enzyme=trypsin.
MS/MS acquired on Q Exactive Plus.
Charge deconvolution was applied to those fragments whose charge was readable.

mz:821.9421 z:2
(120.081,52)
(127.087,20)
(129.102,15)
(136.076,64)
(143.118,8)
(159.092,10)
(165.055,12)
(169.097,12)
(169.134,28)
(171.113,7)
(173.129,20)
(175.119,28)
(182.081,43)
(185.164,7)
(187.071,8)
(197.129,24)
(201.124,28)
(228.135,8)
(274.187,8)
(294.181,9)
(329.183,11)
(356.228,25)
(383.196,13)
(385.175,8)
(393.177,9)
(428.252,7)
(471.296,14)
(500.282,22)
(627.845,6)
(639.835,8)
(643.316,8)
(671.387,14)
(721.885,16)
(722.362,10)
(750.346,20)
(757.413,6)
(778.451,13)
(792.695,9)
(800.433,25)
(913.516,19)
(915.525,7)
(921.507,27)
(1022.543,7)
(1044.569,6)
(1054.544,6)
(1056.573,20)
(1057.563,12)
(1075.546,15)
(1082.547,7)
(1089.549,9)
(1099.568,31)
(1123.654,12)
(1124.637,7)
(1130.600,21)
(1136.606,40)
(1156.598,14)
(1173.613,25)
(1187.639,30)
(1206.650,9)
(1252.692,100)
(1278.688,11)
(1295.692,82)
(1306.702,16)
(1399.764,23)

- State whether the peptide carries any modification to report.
  Yep: carbamylation on K10.

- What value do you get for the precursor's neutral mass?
  1641.870 Da, which is the difference m/z − 1.00728 multiplied by 2.

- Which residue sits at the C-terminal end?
  Arginine (R).

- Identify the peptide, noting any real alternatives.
  SLFPVGELEK[Carbamyl]PEVR 90%

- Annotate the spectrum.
  120.08  imm(F)
173.13  a2
175.12  y1
201.12  b2
274.19  y2
383.20  internal PVGE
500.28  y4
639.84  y11-NH3++
671.39  y5
721.89  y12++
800.43  y6
913.52  y7
1082.55  y9-NH3
1099.57  y9
1278.69  y11-NH3
1295.69  y11